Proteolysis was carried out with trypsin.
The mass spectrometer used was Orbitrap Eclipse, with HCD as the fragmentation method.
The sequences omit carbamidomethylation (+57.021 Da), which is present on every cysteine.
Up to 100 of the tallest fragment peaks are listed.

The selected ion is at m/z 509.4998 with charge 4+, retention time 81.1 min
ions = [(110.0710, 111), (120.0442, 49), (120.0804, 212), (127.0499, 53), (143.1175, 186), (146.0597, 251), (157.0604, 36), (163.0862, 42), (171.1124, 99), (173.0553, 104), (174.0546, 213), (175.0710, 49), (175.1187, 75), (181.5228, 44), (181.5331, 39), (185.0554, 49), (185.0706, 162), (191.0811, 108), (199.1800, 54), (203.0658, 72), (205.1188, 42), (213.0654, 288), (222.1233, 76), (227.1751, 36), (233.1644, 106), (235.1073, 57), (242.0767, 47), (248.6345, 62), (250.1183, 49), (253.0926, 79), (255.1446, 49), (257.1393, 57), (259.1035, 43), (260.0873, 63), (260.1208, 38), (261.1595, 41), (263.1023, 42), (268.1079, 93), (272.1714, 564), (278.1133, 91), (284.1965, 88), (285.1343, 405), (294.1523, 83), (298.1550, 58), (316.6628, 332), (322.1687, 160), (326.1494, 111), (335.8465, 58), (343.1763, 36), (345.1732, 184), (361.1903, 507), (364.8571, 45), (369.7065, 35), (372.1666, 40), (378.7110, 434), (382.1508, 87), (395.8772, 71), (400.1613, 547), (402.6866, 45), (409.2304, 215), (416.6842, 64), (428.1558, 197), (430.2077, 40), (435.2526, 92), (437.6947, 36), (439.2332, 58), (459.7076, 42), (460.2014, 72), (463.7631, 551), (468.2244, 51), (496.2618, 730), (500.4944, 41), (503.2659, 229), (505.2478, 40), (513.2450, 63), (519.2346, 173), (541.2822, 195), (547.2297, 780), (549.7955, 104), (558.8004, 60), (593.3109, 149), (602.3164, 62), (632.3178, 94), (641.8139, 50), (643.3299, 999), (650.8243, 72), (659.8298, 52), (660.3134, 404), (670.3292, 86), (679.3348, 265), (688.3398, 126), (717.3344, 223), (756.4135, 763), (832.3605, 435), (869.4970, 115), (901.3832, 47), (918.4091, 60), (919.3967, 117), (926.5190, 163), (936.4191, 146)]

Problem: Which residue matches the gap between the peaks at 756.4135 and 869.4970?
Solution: That is a gap of 113.0835, so it matches leucine or isoleucine (L/I) (residue mass 113.0841).

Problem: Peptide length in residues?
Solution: Peptide length = 17 residues.

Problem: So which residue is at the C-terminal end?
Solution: R = arginine.

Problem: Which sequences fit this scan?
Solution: FHDFLGDSW[Trp->Kynurenin]GILFSHPR (0.90)

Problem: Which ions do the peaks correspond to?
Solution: {"y5": 643.3299, "b4": 547.2297, "y6": 756.4135, "y4": 496.2618, "y2": 272.1714, "y8++": 463.7631, "b3": 400.1613, "b7": 832.3605, "y6++": 378.7110, "b2": 285.1343, "b5": 660.3134, "y12-H2O++": 679.3348, "b6": 717.3344, "y3": 409.2304, "imm. F": 120.0804, "internal LG-CO": 143.1175, "a4": 519.2346, "y8": 926.5190, "y5++": 322.1687, "y10-H2O++": 593.3109, "y12++": 688.3398, "b8": 919.3967, "y7": 869.4970, "imm. H": 110.0710, "internal FL-CO": 233.1644, "internal GD": 173.0553, "y9-H2O++": 549.7955, "internal LG": 171.1124, "a5": 632.3178, "y7++": 435.2526, "internal SW[Trp->Kynurenin]": 278.1133, "internal GIL": 284.1965, "b3-H2O": 382.1508, "internal HD": 253.0926, "y1": 175.1187, "y11-H2O++": 650.8243, "internal DS": 203.0658, "b8++": 460.2014, "b7++": 416.6842, "internal HDFL": 513.2450, "internal GDS": 260.0873, "y4++": 248.6345, "y10++": 602.3164, "y9++": 558.8004, "internal FS": 235.1073, "a2": 257.1393, "internal IL-CO": 199.1800, "y11++": 659.8298, "internal DS-H2O": 185.0554, "y2-NH3": 255.1446, "internal DS-CO": 175.0710, "internal SW[Trp->Kynurenin]-CO": 250.1183, "internal GDS-H2O": 242.0767, "b8-H2O": 901.3832, "internal DF": 263.1023, "y3++": 205.1188, "internal FL": 261.1595, "a3": 372.1666, "precursor-NH3++++": 505.2478, "internal IL": 227.1751, "y6-H2O++": 369.7065}